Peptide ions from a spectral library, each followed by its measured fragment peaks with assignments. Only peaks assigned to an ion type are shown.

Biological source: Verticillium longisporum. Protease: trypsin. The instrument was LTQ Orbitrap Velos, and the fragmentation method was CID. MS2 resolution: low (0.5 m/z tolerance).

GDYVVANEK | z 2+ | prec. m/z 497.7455
276.2,4% [y2]
336.0,9% [b3]
390.3,32% [y3]
411.8,33% [y7^2]
417.3,19% [b4-18]
435.3,33% [b4]
436.3,4% [b4+i]
443.2,2% [y4-18]
444.2,4% [y4-17]
461.3,53% [y4]
462.2,4% [y4+i]
488.7,87% [parent-18^2]
534.3,31% [b5]
560.3,100% [y5]
605.4,26% [b6]
659.5,27% [y6]
702.4,3% [b7-17]
719.3,4% [b7]
822.4,9% [y7]
Conf.: 99%

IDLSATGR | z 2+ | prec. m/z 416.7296
229.2,20% [b2]
302.8,10% [y6^2]
333.3,14% [y3]
342.2,17% [b3]
404.3,32% [y4]
407.6,100% [parent-18^2]
491.3,59% [y5]
604.5,100% [y6]
719.6,10% [y7]
Conf.: 99%

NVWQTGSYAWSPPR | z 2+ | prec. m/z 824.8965
369.4,87% [y3]
456.4,61% [y4]
642.5,26% [y5]
686.6,16% [b6]
718.3,52% [y12^2]
816.2,9% [parent-18^2]
876.5,11% [y7]
877.3,8% [y7+i]
936.4,15% [b8]
963.6,16% [y8]
964.5,11% [y8+i]
1020.4,24% [y9]
1021.4,10% [y9+i]
1175.7,18% [b10-18]
1193.6,35% [b10]
1249.8,9% [y11]
1262.6,50% [b11-18]
1263.5,14% [b11-18+i]
1280.6,100% [b11]
Conf.: 99%

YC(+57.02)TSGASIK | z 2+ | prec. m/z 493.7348
323.3,31% [y7-18^2]
324.1,40% [b2]
412.7,10% [y8^2]
425.3,6% [b3]
484.7,66% [parent-18^2]
562.5,17% [y6]
563.4,7% [y6+i]
663.3,100% [y7]
664.4,17% [y7+i]
Conf.: 95%

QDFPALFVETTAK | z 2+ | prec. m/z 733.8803
374.1,2% [b3-17]
391.1,12% [b3]
460.3,3% [a4]
538.9,11% [y10^2]
542.1,8% [b5-17]
549.4,6% [y5]
648.5,17% [y6]
672.3,2% [b6]
725.0,100% [parent-18^2]
795.5,20% [y7]
801.5,4% [b7-18]
908.7,6% [y8]
1076.6,29% [y10]
1223.9,3% [y11]
Conf.: 99%